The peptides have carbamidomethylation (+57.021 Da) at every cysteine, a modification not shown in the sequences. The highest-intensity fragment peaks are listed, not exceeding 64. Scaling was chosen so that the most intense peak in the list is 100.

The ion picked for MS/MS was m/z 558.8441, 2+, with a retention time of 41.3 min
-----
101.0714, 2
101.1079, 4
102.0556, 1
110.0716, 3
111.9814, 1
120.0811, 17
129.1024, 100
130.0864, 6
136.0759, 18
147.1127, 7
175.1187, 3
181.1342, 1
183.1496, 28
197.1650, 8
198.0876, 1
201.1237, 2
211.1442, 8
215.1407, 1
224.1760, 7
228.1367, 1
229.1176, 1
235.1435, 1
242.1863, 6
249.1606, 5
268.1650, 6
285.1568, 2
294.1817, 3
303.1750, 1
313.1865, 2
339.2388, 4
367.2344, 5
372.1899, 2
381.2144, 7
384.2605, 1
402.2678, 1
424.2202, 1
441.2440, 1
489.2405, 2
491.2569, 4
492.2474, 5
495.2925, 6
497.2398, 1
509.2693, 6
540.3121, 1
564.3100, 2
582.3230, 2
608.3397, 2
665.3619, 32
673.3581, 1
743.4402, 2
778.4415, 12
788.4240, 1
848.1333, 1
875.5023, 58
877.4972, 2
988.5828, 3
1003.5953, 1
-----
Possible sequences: {"KLPIGVQSFK": 0.99}
Theoretical neutral mass: 1115.6703 Da; Explained intensity: 83%; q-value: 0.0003
Fragment matches: 147.1127 -> y1; 294.1817 -> y2; 381.2144 -> y3; 509.2693 -> y4; 608.3397 -> y5; 665.3619 -> y6; 778.4415 -> y7; 875.5023 -> y8; 988.5828 -> y9; 242.1863 -> b2; 339.2388 -> b3; 129.1024 -> y1-H2O; 130.0864 -> y1-NH3; 491.2569 -> y4-H2O; 492.2474 -> y4-NH3; 224.1760 -> b2-H2O; 101.1079 -> a1; 183.1496 -> LP-CO internal; 211.1442 -> LP internal; 268.1650 -> PIG internal; 285.1568 -> GVQ internal; 367.2344 -> PIGV internal; 372.1899 -> GVQS internal; 495.2925 -> PIGVQ internal; 582.3230 -> PIGVQS internal; 101.0714 -> imm Q; 120.0811 -> imm F

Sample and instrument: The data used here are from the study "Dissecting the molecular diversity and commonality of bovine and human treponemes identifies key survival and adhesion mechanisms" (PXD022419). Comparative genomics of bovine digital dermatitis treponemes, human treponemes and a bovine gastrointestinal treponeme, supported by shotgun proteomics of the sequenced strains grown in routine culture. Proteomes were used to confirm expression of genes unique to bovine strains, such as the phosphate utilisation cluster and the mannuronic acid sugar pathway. Experimental condition: organism: Treponema pedis; material: cell pellet. The proteins had been digested by trypsin. These spectra were measured on Q Exactive.